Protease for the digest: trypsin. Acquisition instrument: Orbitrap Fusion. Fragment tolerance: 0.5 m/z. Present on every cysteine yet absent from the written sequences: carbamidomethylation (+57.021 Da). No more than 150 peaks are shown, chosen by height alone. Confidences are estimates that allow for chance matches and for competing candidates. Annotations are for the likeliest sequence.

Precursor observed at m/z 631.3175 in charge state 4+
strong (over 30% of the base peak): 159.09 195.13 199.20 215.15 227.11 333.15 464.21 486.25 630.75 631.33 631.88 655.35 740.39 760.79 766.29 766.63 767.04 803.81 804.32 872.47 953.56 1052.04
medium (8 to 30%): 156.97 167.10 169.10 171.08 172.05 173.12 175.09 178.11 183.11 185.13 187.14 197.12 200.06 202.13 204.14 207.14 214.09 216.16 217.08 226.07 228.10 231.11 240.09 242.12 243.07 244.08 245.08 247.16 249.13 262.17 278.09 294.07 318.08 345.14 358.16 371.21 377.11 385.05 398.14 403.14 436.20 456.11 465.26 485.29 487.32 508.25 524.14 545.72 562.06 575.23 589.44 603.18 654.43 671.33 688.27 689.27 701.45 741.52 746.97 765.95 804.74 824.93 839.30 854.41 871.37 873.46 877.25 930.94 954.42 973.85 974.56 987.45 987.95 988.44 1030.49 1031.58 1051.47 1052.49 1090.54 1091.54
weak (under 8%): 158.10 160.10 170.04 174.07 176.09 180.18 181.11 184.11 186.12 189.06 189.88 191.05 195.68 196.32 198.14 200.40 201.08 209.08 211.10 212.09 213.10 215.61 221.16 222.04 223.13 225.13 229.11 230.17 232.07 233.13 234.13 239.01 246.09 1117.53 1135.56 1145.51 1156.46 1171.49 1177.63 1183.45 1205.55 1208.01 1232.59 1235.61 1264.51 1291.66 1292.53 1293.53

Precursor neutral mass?
Take the m/z, subtract 1.00728, multiply what remains by 4, and you get 2521.241 Da.

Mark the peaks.
262.17 y2 +DK
333.15 y3 +A
167.10 y3(2+)
464.21 y4 +M
740.39 y6 +YI
839.30 y7 +V
953.56 y8 +N
1090.54 y9 +H
1177.63 y10 +S
589.44 y10(2+)
1291.66 y11 +N
930.94 y15(2+)
987.45 y16(2+) +L
1051.47 y17(2+) +K
766.29 y19(3+) +GH
803.81 y20(3+) +L
227.11 b2 +IL
211.10 b4(2+) +GH
1030.49 b17(2+)
209.08 b2-H2O
199.20 a2
465.26 y4 iso1
954.42 y8 iso1
1091.54 y9 iso1
1292.53 y11 iso1

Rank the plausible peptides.
  ILGHKLEYNYNSHNVYIMADK (0.99)

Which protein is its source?
Green fluorescent protein (GFP, P42212, Aequorea victoria), residues 136 to 156.

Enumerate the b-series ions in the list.
b2, b4 and b17.

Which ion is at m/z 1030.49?
m/z 1030.49 is assigned as b17(2+), that is, the first 17 residues (ILGHKLEYNYNSHNVYI), charge 2+.